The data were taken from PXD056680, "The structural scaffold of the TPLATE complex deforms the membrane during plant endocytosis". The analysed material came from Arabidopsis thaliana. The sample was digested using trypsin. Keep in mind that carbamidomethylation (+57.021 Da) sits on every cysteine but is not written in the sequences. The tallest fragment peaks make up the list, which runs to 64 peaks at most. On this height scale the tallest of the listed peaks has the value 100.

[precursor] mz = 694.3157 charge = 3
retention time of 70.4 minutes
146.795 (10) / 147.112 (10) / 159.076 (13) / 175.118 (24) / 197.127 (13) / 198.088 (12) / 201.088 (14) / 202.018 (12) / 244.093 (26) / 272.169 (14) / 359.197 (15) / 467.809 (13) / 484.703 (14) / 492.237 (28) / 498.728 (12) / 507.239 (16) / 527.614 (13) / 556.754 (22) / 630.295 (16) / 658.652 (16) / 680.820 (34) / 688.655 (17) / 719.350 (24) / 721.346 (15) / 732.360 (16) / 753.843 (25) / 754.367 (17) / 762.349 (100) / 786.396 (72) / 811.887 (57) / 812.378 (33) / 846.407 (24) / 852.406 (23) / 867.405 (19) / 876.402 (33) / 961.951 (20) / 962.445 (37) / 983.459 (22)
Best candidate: ASGNEVYTFEHNLSNNER (secure, 99%)
Mods: none
Formula: C87H129N27O33
Calculated monoisotopic mass: 2079.9246 Da
Mass error: +0.3 ppm
Explained intensity: 58%
Bonds covered: 11 of 17
Precursor neutral mass: 2079.925 Da
Annotated peaks:
159.076,b2
175.118,y1
198.088,b3-H2O
244.093,internal NE
492.237,y8(2+)
556.754,y9(2+)
630.295,y10(2+)
680.820,y11(2+)
732.360,y6
753.843,y12-NH3(2+)
762.349,y12(2+)
811.887,y13(2+)
846.407,y7
867.405,y14-H2O(2+)
876.402,y14(2+)
961.951,y16(2+)
962.445,y16(2+)+i
983.459,y8